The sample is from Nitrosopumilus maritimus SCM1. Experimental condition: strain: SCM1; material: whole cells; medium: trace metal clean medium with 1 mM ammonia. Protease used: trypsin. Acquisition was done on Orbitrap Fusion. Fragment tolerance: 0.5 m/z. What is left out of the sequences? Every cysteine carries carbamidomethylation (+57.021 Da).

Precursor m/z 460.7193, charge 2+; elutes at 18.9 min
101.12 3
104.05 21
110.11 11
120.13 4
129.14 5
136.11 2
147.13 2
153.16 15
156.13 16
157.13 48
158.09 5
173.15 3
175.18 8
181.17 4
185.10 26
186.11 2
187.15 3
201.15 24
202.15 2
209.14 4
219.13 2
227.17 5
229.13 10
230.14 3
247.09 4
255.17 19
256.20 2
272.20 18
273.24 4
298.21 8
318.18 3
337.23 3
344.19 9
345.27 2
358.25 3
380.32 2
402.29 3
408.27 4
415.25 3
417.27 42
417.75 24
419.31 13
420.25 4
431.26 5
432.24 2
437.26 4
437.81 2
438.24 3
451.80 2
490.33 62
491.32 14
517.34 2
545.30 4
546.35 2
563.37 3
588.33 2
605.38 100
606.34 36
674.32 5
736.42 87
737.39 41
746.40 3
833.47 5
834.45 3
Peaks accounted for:
ion	m/z
y1	175.18
y2	272.20
y3	419.31
y4	490.33
y5	605.38
y6	736.42
y7	833.47
y7^2	417.27
b2	185.10
b4	431.26
b7	746.40
y2-NH3	255.17
y3-NH3	402.29
y5-NH3	588.33
b3-H2O	298.21
a2	157.13
p-H2O^2	451.80
immonium M	104.05
immonium F	120.13
y3+i	420.25
y4+i	491.32
y5+i	606.34
y6+i	737.39
y7+i	834.45
Sequences that fit:
#1 SPMDAFPR [confident]
Elemental formula: C40H61N11O12S
Monoisotopic mass: 919.4222 Da
Explained intensity: 73%
Bonds covered: 7 of 7
From protein: Transcription termination factor FttA (fttA, A9A2U6)
Order not fixed by the main ion series: none